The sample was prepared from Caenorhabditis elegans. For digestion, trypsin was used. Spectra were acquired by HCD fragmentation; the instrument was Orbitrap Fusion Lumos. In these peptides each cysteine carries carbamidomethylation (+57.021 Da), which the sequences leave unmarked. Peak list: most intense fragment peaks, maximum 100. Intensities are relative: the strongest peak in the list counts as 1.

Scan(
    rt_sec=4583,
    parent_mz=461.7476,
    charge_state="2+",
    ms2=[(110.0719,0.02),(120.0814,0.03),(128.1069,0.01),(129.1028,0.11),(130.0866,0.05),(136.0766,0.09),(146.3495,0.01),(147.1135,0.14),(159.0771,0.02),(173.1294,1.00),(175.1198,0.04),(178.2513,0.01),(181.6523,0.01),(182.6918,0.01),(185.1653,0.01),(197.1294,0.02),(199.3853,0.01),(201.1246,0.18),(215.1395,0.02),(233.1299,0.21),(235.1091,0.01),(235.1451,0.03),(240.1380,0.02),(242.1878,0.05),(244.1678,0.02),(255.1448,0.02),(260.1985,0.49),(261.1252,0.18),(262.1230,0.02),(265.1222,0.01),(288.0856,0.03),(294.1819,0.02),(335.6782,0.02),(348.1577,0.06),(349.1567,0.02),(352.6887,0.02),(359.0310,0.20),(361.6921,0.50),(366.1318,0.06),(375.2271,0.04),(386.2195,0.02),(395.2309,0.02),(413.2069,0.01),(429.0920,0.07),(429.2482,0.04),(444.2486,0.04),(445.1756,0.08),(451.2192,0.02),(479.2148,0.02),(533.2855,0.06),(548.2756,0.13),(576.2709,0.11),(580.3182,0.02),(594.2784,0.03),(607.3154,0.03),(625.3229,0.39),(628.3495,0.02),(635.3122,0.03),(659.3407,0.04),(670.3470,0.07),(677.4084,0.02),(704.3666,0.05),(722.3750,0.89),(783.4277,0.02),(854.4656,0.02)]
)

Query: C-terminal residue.
Residue: lysine (K).

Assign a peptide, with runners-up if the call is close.
SLPYSDLK
Estimated confidence: high, 99%

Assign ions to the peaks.
129.1028 [y1-H2O], 130.0866 [y1-NH3], 136.0766 [imm(Y)], 147.1135 [y1], 173.1294 [a2], 201.1246 [b2], 233.1299 [int. PY-CO], 242.1878 [y2-H2O], 260.1985 [y2], 261.1252 [int. PY], 348.1577 [int. PYS], 352.6887 [y6-H2O^2], 361.6921 [y6^2], 366.1318 [int. YSD], 375.2271 [y3], 444.2486 [y4-H2O], 479.2148 [int. YSDL], 548.2756 [b5], 576.2709 [int. PYSDL], 607.3154 [y5-H2O], 625.3229 [y5], 704.3666 [y6-H2O], 722.3750 [y6]

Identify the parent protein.
NADH-ubiquinone oxidoreductase 75 kDa subunit, mitochondrial (nuo-5, Q9N4Y8), residues 633 to 640.

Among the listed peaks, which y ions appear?
y1, y2, y3, y5 and y6.

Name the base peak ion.
The ion a2 accounts for m/z 173.1294: the first 2 residues (SL), charge 1+, minus CO.